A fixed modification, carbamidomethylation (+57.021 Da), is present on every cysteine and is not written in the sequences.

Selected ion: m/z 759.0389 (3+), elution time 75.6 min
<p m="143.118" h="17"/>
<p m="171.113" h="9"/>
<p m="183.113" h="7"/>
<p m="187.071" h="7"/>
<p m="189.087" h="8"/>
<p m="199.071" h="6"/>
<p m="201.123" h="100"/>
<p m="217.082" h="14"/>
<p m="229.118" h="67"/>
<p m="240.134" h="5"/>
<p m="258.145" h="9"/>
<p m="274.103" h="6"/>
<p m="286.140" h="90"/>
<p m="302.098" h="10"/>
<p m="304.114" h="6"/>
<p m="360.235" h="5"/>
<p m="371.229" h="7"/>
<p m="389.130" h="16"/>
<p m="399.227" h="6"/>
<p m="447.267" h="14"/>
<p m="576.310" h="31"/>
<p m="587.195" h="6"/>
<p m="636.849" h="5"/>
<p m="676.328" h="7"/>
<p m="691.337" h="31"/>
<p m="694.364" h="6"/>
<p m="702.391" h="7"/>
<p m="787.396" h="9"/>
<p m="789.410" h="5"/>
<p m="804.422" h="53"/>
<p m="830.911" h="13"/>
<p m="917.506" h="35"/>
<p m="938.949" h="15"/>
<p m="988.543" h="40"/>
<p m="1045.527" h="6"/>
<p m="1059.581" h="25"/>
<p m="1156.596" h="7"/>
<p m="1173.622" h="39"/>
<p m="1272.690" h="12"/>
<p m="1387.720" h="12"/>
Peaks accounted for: 143.118 [LG-CO internal], 171.113 [LG internal], 187.071 [GE internal], 189.087 [SE-CO internal], 199.071 [SE-H2O internal], 201.123 [a2], 217.082 [SE internal], 229.118 [b2], 258.145 [a3], 274.103 [ESG internal], 286.140 [b3], 302.098 [GED internal], 304.114 [SES internal], 360.235 [y3], 371.229 [a4], 389.130 [SGED internal], 399.227 [b4], 447.267 [y4], 576.310 [y5], 636.849 [y12²⁺], 691.337 [y6], 694.364 [y13²⁺], 787.396 [y15²⁺], 804.422 [y7], 830.911 [y16²⁺], 917.506 [y8], 938.949 [y18²⁺], 988.543 [y9], 1059.581 [y10], 1156.596 [y11-NH3], 1173.622 [y11], 1272.690 [y12], 1387.720 [y13]
Candidate: DLGLSESGEDVNAAILDESGRK (confidence 99%)
Modified residues: none
Molecular formula: C93H155N27O39
Calculated mass: 2274.0975 Da
Intensity explained: 95%
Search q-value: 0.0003
Protein match: Protein disulfide-isomerase (PDIA4, F6WGL8)
Location: 1067-1088
Organism: Equus caballus
Measured neutral mass: 2274.095 Da
Order not shown by the fragments: D1-L2, S5-E6, G8-E9, G20-K22

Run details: Material from Equus caballus was analysed. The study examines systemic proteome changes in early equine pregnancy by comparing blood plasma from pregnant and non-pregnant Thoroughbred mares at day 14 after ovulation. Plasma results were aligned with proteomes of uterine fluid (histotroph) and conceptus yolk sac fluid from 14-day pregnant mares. Digestion: trypsin. Which fragmentation method? HCD.